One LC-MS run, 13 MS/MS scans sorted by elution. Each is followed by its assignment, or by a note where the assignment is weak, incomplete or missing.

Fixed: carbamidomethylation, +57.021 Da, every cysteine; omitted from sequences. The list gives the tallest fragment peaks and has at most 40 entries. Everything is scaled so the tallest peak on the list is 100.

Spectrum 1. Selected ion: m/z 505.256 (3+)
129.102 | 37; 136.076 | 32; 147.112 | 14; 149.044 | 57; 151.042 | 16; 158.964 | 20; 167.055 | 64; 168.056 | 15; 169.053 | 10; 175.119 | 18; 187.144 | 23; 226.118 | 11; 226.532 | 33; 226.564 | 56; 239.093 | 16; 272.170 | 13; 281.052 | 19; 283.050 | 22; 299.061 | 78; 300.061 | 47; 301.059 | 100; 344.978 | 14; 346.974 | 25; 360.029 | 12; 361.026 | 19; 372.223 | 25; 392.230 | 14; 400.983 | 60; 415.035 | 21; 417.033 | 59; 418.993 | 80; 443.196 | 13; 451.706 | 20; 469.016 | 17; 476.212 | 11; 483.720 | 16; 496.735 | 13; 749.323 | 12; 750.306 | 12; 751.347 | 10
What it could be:
  LTGAYKEDTYPQK: very low, 35%
Interpreted peaks:
m/z 129.102: y1-H2O
m/z 136.076: imm(Y)
m/z 147.112: y1
m/z 187.144: a2
m/z 372.223: y3
m/z 751.347: y6

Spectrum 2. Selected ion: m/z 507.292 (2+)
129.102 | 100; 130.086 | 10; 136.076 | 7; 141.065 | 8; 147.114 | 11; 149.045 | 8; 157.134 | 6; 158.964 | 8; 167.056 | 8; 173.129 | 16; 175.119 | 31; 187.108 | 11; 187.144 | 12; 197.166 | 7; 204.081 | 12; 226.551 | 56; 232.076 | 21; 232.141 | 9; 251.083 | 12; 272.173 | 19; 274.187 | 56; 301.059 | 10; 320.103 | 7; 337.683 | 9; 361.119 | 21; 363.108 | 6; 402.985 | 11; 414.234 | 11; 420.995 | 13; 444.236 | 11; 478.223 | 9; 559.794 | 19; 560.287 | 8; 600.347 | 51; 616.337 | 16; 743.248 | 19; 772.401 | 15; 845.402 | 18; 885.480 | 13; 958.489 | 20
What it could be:
  KLGDPITNR: high, 85%
Elemental formula: C43H76N14O14; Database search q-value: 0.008
Interpreted peaks:
m/z 175.119: y1
m/z 414.234: b4
m/z 600.347: y5
m/z 772.401: y7
m/z 885.480: y8

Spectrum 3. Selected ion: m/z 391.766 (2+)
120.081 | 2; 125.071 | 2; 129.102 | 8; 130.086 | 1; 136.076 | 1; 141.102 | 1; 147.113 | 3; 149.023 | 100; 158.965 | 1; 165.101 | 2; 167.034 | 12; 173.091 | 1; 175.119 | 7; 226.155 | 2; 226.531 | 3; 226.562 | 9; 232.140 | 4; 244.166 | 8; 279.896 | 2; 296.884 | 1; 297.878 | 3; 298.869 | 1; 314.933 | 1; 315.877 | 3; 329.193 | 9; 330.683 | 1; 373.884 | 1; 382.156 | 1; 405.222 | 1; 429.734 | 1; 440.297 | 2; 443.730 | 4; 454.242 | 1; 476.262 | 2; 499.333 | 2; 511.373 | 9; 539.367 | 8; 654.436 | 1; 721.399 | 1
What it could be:
  RILGVPK: low, 45%
Interpreted peaks:
m/z 129.102: y1-H2O
m/z 130.086: y1-NH3
m/z 147.113: y1
m/z 226.155: y2-H2O
m/z 244.166: y2
m/z 440.297: b4
m/z 511.373: a5
m/z 539.367: b5

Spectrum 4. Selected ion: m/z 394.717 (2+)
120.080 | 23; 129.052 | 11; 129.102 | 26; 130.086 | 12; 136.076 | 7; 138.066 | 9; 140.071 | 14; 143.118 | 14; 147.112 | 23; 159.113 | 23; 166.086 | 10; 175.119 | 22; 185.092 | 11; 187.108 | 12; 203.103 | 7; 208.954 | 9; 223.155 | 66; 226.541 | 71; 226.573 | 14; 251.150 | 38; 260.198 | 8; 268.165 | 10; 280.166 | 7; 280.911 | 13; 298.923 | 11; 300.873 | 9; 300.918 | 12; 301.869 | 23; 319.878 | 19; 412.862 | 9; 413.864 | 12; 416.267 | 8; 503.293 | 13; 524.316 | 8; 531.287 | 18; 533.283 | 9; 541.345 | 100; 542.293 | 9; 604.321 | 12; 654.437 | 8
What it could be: unidentified

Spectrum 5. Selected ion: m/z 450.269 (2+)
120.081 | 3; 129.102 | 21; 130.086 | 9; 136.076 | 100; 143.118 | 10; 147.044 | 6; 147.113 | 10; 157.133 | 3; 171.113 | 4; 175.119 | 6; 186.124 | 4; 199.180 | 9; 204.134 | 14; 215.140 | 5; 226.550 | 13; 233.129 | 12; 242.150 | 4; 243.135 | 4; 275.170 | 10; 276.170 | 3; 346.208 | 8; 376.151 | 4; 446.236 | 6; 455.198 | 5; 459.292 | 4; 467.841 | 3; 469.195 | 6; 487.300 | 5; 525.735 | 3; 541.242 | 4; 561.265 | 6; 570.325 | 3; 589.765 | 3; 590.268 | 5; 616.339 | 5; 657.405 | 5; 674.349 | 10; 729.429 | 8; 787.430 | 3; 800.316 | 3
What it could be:
  AVLEQALR: moderate, 75%
Interpreted peaks:
m/z 143.118: a2
m/z 171.113: b2
m/z 175.119: y1
m/z 487.300: y4
m/z 616.339: y5
m/z 729.429: y6

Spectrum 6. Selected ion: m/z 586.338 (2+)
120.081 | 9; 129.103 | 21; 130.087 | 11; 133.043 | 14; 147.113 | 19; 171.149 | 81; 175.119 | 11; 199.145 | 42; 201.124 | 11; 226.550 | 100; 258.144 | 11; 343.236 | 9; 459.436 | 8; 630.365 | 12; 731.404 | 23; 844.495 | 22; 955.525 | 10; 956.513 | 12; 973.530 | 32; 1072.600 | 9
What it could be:
  VVELTQNLQK: very high, 99%
Elemental formula: C51H90N14O17; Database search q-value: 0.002
Interpreted peaks:
m/z 129.103: y1-H2O
m/z 130.087: y1-NH3
m/z 147.113: y1
m/z 171.149: a2
m/z 199.145: b2
m/z 258.144: y2-NH3
m/z 630.365: y5
m/z 731.404: y6
m/z 844.495: y7
m/z 955.525: y8-H2O
m/z 956.513: y8-NH3
m/z 973.530: y8
m/z 1072.600: y9

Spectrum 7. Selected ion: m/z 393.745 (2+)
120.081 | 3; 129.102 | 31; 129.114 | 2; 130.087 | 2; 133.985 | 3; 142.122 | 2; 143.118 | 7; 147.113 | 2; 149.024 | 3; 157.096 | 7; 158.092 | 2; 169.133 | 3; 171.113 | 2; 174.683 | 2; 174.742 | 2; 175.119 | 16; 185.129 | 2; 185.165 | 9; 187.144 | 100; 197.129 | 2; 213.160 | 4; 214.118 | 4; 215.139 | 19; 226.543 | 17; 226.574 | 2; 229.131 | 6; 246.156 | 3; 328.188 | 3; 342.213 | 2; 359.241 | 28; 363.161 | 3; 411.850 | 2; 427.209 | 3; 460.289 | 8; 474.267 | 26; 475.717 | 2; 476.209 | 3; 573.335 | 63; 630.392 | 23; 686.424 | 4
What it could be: not identified

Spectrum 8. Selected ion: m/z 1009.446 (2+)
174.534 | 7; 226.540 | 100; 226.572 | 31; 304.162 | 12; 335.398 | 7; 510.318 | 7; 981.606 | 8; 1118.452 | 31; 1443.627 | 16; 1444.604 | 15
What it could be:
  ISAESSPDLPTDDEAADER: low, 60%
Interpreted peaks:
m/z 304.162: y2
m/z 1118.452: y10
m/z 1443.627: y13

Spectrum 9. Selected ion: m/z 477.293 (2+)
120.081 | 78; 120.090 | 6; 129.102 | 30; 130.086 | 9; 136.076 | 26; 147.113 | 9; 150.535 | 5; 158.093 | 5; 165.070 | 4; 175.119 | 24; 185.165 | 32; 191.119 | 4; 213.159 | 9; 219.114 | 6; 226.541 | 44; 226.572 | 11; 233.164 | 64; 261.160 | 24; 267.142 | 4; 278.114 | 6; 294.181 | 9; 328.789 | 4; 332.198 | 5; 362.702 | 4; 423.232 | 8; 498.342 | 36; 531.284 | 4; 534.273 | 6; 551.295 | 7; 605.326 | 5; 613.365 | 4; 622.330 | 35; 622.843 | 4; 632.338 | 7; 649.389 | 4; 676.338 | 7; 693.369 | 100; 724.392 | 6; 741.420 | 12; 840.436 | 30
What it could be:
  LVQDPLIR: low, 55%
  LVQDPIIR: very low, 30%
Interpreted peaks for the first candidate:
m/z 158.093: y1-NH3
m/z 175.119: y1
m/z 185.165: a2
m/z 213.159: b2
m/z 362.702: y6-NH3²⁺
m/z 498.342: y4
m/z 613.365: y5
m/z 724.392: y6-NH3
m/z 741.420: y6

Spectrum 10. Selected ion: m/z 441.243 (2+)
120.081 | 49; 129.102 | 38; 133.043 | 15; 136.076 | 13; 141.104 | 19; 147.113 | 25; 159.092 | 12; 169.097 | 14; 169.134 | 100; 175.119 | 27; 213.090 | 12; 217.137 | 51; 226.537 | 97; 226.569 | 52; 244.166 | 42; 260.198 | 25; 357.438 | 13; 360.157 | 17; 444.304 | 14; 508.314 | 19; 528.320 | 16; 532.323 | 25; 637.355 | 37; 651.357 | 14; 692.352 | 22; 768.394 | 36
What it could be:
  LMETFIK: high, 95%
Elemental formula: C41H68N8O11S; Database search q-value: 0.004
Interpreted peaks:
m/z 120.081: imm(F)
m/z 129.102: y1-H2O
m/z 147.113: y1
m/z 217.137: a2
m/z 260.198: y2
m/z 508.314: y4
m/z 637.355: y5
m/z 768.394: y6

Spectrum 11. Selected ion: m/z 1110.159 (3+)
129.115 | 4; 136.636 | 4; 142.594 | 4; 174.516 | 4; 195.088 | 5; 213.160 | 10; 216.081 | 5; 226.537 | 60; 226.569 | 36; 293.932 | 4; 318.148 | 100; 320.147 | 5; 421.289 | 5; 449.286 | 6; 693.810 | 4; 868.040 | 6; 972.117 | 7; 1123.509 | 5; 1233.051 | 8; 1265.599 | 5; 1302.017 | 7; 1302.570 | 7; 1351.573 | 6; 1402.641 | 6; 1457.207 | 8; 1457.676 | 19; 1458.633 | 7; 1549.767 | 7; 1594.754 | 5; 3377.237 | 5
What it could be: no reliable match

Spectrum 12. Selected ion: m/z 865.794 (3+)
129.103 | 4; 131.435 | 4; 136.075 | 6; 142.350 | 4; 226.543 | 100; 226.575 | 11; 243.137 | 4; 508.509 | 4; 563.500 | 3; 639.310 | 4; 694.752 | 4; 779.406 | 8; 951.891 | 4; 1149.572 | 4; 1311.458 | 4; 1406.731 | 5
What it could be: no reliable match

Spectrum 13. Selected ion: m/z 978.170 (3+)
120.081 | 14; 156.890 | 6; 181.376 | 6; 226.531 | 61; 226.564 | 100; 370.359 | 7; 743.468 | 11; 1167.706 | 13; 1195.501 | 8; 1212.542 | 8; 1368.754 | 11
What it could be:
  AQSQSGSQSGSLEGFINSPIDVPTLIATK: low, 60%
Interpreted peaks:
m/z 120.081: imm(F)
m/z 743.468: y7
m/z 1167.706: y11
m/z 1368.754: y13

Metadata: Sample source (organism): Fomitopsis pinicola. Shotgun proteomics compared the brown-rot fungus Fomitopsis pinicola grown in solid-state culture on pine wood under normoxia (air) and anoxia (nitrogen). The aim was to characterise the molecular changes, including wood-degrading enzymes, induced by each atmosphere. The proteins underwent trypsin digestion. The measurements were made on Orbitrap Exploris 480.